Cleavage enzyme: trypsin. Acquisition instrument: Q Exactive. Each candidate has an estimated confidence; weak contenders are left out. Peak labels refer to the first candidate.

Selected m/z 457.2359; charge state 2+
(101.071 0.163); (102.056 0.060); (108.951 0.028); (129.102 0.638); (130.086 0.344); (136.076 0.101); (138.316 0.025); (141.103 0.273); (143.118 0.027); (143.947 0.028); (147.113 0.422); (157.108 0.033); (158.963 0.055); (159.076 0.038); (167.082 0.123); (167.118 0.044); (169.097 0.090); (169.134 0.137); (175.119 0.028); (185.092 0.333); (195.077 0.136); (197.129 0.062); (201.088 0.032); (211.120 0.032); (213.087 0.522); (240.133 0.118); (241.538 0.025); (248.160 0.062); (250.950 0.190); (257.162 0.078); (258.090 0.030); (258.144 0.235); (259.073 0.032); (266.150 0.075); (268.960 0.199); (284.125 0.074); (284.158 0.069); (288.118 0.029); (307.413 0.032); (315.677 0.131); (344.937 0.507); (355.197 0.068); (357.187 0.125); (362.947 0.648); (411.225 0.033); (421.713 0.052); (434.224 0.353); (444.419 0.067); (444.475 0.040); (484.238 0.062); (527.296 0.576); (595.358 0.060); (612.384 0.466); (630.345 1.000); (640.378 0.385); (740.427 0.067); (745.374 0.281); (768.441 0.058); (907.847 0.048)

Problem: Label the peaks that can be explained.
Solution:
y1 +K 147.113
y4 +SAE 434.224
y6 +PV 630.345
y6++ 315.677
y7 +D 745.374
y8++ +P 421.713
b2 +AP 169.097
b3 +D 284.125
y1-H2O 129.102
y1-NH3 130.086
y2-H2O 258.144
a2 141.103
int PVS-H2O 266.150
int PVS 284.158
int SAE 288.118
int PVSA 355.197
int PVSAE 484.238
Imm-E 102.056

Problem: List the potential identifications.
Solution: APDPVSAEK - almost certain, 99%
Looks chimeric with: RAEIGLQK (2+, m/z 457.78): b3 357.187, b5 527.296, b6 640.378, b7 768.441